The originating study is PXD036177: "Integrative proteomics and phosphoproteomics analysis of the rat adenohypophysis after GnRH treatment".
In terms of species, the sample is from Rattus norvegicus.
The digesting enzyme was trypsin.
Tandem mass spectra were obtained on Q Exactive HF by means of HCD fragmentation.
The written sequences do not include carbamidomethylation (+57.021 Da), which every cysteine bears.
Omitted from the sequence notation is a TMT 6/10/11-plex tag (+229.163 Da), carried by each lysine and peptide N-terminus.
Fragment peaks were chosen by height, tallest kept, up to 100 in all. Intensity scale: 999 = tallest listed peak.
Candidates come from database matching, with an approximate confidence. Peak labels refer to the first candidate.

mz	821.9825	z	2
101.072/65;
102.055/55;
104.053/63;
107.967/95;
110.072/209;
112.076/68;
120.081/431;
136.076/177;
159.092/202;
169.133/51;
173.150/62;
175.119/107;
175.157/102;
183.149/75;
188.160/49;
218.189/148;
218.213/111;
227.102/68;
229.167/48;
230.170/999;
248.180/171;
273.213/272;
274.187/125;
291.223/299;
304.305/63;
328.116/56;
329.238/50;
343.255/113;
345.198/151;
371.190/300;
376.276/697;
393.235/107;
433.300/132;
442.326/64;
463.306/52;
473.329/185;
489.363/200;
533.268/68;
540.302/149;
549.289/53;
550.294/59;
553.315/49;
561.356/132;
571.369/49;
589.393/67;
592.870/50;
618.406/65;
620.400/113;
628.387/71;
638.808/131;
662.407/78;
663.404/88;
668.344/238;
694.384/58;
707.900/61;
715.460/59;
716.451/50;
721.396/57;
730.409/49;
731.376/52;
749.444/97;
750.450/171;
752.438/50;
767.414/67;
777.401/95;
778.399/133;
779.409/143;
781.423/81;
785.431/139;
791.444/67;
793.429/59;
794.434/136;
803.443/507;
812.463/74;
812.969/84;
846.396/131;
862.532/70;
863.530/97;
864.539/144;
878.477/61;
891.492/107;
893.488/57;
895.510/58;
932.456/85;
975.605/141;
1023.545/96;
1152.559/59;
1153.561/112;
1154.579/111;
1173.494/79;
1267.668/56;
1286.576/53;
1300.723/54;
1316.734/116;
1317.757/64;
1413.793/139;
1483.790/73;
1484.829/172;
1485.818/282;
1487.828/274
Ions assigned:
376.276	y1
489.363	y2
620.400	y3
749.444	y4
862.532	y5
975.605	y6
1316.734	y9
553.315	b3
668.344	b4
781.423	b5
1023.545	b7
1154.579	b8
1267.668	b9
812.969	precursor-H2O++
102.055	immonium E
104.053	immonium M
230.170	cleaved tag
Leading candidate: PPEDLIEMLK
Chance of being right: 99%
Formula: C69[13C]8H129N13[15N]2O21S
Theoretical neutral mass: 1641.9417 Da
Mass error: +5.3 ppm
Share of listed intensity explained: 26%
Protein match: Secretogranin-2 (Scg2, P10362)
Protein positions: 363-372
Observed mass: 1641.950 Da
Order not shown by the fragments: P2-E3